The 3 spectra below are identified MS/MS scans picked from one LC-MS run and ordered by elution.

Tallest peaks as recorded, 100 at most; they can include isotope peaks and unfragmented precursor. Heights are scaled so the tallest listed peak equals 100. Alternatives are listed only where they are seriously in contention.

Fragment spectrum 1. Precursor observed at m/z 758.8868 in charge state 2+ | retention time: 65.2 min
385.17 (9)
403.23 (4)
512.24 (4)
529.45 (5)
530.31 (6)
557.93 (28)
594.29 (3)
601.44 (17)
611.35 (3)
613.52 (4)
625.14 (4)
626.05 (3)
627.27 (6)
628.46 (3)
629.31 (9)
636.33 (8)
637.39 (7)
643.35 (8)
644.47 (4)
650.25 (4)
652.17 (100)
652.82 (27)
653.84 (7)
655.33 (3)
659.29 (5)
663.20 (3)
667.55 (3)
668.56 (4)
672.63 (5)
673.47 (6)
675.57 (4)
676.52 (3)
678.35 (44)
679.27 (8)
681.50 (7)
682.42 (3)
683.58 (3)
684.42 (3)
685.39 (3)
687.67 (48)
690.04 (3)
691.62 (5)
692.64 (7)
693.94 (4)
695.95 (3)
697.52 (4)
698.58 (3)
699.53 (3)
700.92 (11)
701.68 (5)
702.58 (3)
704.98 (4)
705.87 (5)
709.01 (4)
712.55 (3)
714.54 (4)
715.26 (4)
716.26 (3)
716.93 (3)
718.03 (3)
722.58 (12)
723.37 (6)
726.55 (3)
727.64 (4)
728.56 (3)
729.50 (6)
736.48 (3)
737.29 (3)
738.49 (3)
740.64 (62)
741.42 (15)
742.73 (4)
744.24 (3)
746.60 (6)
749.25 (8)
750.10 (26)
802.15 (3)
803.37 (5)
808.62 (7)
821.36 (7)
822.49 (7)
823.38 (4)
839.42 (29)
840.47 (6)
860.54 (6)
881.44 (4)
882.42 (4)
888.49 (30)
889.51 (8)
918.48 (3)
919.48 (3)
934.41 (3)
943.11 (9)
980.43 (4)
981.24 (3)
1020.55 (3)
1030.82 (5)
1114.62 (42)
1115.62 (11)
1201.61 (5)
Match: DVTSPEPLPTNHPL - 99%
Molecular formula: C67H105N17O23
Theoretical neutral mass: 1515.7569 Da
Matched intensity: 43%
Bonds covered: 5 of 13
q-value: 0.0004
Assigned peaks:
385.17	b_4-H2O
403.23	b_4
557.93	y_10^2+
601.44	y_11^2+
611.35	b_6-H2O
629.31	b_6
652.17	y_12^2+
678.35	y_6
679.27	y_6 iso1
750.10	precursor-H2O^2+
839.42	b_8
840.47	b_8 iso1
888.49	y_8
889.51	y_8 iso1
918.48	b_9-H2O
1114.62	y_10
1115.62	y_10 iso1
1201.61	y_11

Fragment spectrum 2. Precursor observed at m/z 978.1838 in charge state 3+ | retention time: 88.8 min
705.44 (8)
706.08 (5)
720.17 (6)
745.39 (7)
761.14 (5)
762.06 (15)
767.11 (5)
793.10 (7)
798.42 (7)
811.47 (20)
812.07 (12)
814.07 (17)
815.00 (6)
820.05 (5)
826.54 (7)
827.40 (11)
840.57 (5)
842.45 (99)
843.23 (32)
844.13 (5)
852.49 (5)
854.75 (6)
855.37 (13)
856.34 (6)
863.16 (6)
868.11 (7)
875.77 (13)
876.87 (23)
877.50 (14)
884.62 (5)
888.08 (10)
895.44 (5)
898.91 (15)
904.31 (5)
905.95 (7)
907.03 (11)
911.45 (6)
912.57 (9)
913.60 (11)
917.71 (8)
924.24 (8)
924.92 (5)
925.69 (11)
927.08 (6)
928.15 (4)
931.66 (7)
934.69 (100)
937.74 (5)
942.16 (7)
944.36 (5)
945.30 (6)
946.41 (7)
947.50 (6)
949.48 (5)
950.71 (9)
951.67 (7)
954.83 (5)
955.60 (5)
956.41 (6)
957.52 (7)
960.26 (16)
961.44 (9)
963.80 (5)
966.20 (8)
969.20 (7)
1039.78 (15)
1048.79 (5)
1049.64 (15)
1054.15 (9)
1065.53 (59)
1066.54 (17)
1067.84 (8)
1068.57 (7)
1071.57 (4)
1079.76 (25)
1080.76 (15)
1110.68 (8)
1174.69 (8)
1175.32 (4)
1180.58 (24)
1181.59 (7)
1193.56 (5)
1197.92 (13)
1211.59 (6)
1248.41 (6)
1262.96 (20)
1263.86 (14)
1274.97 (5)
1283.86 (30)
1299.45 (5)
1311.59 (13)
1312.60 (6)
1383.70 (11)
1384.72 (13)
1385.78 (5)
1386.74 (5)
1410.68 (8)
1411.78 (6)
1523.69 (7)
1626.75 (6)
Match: VDEIKKISPKGVDIVMDPLGGSDTAKGY - 99%
Molecular formula: C129H214N32O43S
Theoretical neutral mass: 2931.5263 Da
Matched intensity: 39%
Bonds covered: 13 of 27
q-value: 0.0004
Assigned peaks:
705.44	b_13^2+
762.06	b_14^2+
798.42	y_8
826.54	b_7
855.37	y_9
856.34	y_9 iso1
876.87	b_16^2+
907.03	y_26^3+
913.60	b_8
925.69	b_17-H2O^2+
934.69	b_17^2+
1039.78	b_19^2+
1054.15	y_21^2+
1065.53	y_11
1066.54	y_11 iso1
1110.68	y_22^2+ or a_10
1174.69	y_23^2+
1180.58	y_12
1181.59	y_12 iso1
1197.92	b_23^2+
1283.86	b_25^2+
1311.59	y_13
1312.60	y_13 iso1
1410.68	y_14
1411.78	y_14 iso1
1523.69	y_15

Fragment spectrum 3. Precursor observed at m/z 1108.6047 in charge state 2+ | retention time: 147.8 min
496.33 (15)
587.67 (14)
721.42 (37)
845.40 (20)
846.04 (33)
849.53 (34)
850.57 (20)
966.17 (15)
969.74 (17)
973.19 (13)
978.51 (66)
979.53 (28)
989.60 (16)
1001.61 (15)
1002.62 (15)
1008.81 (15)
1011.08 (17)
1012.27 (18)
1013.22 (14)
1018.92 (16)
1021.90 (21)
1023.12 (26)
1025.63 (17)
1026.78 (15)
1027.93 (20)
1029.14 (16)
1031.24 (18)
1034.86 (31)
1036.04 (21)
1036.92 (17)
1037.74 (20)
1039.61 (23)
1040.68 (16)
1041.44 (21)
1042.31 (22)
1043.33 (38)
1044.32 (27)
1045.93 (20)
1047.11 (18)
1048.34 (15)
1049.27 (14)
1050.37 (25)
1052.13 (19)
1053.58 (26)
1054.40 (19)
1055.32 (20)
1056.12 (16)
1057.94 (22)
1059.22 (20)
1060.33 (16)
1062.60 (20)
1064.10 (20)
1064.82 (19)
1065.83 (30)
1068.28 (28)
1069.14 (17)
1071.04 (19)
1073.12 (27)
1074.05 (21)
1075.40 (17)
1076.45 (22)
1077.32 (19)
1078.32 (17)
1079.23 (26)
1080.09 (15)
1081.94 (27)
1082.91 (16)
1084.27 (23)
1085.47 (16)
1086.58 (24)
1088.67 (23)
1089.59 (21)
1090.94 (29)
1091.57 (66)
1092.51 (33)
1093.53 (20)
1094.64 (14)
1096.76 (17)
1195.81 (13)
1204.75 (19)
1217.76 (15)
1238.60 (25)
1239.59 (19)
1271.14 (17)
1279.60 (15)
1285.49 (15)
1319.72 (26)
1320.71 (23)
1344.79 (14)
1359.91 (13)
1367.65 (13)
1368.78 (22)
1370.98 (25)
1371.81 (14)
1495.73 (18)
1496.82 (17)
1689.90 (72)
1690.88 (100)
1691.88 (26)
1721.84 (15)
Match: GLDLQPC(cam)IDLIEKPAGPPGIL - 99%
Molecular formula: C100H166N24O30S
Theoretical neutral mass: 2215.1922 Da
Matched intensity: 27%
Bonds covered: 10 of 20
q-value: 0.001
Assigned peaks:
496.33	y_5
721.42	y_8
845.40	y_16^2+
849.53	y_9
850.57	y_9 iso1
966.17	y_18^2+
978.51	y_10
979.53	y_10 iso1
1043.33	b_20^2+
1091.57	y_11
1092.51	y_11 iso1
1204.75	y_12
1238.60	b_11
1239.59	b_11 iso1
1319.72	y_13
1320.71	y_13 iso1
1367.65	b_12
1495.73	b_13
1496.82	b_13 iso1
1689.90	y_16

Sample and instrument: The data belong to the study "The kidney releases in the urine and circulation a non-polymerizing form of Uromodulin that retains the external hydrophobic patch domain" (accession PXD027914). Sample organism: Homo sapiens. Sample details: method: Orbitrap Fusion Lumos, chymotrypsin digest, CID. Protein cleavage by chymotrypsin. Fragmentation by CID. Low-resolution MS/MS; allow 0.5 m/z on fragment masses.